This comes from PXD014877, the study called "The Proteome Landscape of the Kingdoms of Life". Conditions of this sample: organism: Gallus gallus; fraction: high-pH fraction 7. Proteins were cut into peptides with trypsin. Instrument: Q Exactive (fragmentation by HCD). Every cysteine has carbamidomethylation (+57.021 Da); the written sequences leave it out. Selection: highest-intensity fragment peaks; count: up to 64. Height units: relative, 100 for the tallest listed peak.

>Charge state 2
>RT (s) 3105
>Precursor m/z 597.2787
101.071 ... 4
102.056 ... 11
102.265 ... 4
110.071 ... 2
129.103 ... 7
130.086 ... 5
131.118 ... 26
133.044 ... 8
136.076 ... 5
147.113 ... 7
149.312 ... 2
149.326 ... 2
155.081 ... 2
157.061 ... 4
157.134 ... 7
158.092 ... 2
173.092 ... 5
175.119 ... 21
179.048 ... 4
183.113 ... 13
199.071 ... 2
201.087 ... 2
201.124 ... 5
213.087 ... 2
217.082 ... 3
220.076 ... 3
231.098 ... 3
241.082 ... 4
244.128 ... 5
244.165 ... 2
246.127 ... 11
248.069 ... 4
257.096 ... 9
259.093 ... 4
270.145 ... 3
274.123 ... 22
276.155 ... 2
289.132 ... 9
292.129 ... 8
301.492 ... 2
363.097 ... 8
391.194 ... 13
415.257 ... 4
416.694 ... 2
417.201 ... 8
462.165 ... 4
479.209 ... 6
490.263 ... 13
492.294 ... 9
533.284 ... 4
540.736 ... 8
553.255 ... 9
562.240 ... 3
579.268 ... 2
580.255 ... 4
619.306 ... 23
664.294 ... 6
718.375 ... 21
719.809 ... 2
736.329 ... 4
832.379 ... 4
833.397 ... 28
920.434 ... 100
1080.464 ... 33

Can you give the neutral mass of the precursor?
Neutral mass: 1192.543 Da; formula: (m/z − 1.00728) × 2.

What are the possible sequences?
ICSDVEVSER
How sure: very high, 99%

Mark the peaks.
102.056 = imm E; 133.044 = imm C(cam); 158.092 = y1-NH3; 175.119 = y1; 199.071 = int(SE-H2O); 217.082 = int(SE); 220.076 = int(CS-CO); 246.127 = a2; 248.069 = int(CS); 274.123 = b2; 363.097 = int(CSD); 391.194 = y3; 417.201 = y7 2+; 462.165 = int(CSDV); 490.263 = y4; 540.736 = y9 2+; 619.306 = y5; 718.375 = y6; 833.397 = y7; 920.434 = y8; 1080.464 = y9

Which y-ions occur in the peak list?
y1, y3, y4, y5, y6, y7, y8 and y9.

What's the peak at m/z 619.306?
m/z 619.306 corresponds to y5, i.e. the last 5 residues (EVSER), charge 1+.

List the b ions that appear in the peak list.
b2.